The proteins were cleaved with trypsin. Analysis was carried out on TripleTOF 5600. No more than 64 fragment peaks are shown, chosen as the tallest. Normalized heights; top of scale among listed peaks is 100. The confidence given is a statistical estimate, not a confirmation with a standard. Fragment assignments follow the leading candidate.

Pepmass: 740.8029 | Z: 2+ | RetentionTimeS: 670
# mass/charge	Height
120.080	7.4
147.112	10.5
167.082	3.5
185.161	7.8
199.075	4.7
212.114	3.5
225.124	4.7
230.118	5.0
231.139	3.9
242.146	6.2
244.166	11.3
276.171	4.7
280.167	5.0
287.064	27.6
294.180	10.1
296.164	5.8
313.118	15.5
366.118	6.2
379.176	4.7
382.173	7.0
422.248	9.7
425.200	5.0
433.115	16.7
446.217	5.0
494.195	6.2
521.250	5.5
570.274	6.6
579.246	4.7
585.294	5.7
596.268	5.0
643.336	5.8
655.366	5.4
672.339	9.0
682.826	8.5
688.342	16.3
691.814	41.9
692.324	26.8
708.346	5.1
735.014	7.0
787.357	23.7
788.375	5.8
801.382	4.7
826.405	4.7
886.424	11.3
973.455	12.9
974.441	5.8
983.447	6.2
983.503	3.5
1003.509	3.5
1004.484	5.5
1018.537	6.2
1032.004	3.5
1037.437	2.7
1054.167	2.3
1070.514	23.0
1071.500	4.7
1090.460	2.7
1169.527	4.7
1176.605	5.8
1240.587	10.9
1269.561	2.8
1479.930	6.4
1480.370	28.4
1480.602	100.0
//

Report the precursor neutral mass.
Mass (neutral) 1479.591 Da, computed as (m/z − 1.00728) × 2.

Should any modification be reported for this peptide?
Yes, it carries phosphorylation on S4.

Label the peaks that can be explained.
147.112 y1 | 294.180 y2 | 422.248 y3 | 585.294 y4 | 672.339 y5 | 787.357 y6 | 886.424 y7 | 973.455 y8 | 1070.514 y9 | 276.171 y2-H2O | 570.274 y10-H3PO4^2+ | 313.118 b4-H3PO4 | 596.268 b7-H3PO4 | 691.814 prec-H3PO4^2+ | 1480.602 prec | 120.080 immonium F

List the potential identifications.
GGES(+79.97)PSVDSYQFK (99%)

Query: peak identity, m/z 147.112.
m/z 147.112 is due to y1, that is, the last residue (K), charge 1+.

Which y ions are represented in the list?
y1, y2, y3, y4, y5, y6, y7, y8 and y9.